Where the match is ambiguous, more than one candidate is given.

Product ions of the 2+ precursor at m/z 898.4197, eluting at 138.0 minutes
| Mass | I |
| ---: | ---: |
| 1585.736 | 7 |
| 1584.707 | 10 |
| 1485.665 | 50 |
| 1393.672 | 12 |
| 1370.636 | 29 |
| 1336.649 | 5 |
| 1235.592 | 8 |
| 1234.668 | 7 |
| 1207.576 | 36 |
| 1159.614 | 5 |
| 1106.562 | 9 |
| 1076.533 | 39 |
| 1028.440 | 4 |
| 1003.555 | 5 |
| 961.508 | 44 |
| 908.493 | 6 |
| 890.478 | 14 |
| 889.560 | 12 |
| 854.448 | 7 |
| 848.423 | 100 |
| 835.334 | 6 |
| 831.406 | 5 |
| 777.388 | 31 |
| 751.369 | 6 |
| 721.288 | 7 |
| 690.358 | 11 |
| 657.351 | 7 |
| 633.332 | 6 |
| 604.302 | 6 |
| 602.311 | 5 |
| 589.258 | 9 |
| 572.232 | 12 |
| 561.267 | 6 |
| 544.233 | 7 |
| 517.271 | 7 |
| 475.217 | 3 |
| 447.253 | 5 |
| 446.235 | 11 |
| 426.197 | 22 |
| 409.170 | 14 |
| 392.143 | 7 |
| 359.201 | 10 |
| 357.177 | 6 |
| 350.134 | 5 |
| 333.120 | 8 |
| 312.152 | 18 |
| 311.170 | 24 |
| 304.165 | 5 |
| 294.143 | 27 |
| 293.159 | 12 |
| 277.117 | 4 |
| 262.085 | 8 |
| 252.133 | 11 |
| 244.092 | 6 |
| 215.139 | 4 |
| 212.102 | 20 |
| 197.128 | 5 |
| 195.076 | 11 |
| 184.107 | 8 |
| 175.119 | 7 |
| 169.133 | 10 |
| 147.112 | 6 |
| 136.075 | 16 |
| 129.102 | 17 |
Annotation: [(175.119, "y1 +R"), (359.201, "y3 +PS"), (446.235, "y4 +S"), (517.271, "y5 +A"), (604.302, "y6 +S"), (751.369, "y7 +F"), (848.423, "y8 +P"), (961.508, "y9 +L"), (1076.533, "y10 +D"), (1207.576, "y11 +M"), (1370.636, "y12 +Y"), (1485.665, "y13 +D"), (212.102, "b2 +NP"), (311.170, "b3 +V"), (426.197, "b4 +D"), (589.258, "b5 +Y"), (835.334, "b7 +MD"), (195.076, "b2-NH3"), (293.159, "b3-H2O"), (294.143, "b3-NH3"), (409.170, "b4-NH3"), (572.232, "b5-NH3"), (1028.440, "b9-NH3"), (184.107, "a2"), (561.267, "a5"), (169.133, "internal PV-CO"), (197.128, "internal PV"), (312.152, "internal PVD"), (475.217, "internal PVDY"), (721.288, "internal PVDYMD"), (136.075, "Imm-Y")]
Matches: {"NPVDYMDLPFSASPSR": 0.99}
Chemical formula: C79H118N20O26S
Calculated mass: 1794.8247 Da
Error: +0.1 ppm
Matched intensity: 68%
Cleavages seen: 13 of 15
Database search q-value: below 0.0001

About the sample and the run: The study covers Macaca mulatta and Rattus norvegicus. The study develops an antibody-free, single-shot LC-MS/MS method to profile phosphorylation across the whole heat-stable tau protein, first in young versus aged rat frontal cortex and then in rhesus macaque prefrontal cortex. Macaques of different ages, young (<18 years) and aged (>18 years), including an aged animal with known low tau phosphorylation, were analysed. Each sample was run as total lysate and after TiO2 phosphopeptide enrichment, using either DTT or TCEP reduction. The sample: material: dorsolateral prefrontal cortex; time: 25.3 years of age; age group: aged; extract: heat-stable fraction, total lysate (unenriched). The digesting enzyme was trypsin. Measured on Q Exactive.